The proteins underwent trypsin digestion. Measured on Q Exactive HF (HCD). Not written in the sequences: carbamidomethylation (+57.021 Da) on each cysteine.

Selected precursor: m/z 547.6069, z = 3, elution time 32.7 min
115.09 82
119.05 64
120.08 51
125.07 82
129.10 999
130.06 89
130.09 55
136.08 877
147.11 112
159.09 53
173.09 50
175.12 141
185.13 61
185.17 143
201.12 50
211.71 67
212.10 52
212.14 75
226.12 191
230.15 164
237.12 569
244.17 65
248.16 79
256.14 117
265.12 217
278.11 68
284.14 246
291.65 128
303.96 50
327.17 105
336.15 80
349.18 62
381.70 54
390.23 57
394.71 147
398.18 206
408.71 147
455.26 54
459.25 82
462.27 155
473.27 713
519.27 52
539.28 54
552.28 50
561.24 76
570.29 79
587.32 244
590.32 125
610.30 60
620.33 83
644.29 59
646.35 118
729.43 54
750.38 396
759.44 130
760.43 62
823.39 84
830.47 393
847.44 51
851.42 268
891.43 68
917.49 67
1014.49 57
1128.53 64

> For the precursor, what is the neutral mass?
The neutral mass is 1639.799 Da, from (m/z − 1.00728) × 3.

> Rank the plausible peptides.
#1 TKPWNYTYNPQTK	confident, 99%

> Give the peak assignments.
129.10	y1-H2O
136.08	Imm-Y
473.27	y4
750.38	y6
851.42	y7
587.32	y5
398.18	internal-PWN
230.15	b2
147.11	y1
327.17	internal-PQT
248.16	y2
570.29	y5-NH3
561.24	internal-PWNY
212.14	b2-H2O
891.43	b7
1128.53	y9
610.30	b5-NH3
1014.49	y8
130.09	y1-NH3
455.26	y4-H2O
159.09	Imm-W
Probably co-isolated: TYALNAAGVSK (2+), giving b2 265.12, b3 336.15, y4 390.23, y7 646.35, y8 759.44, y9 830.47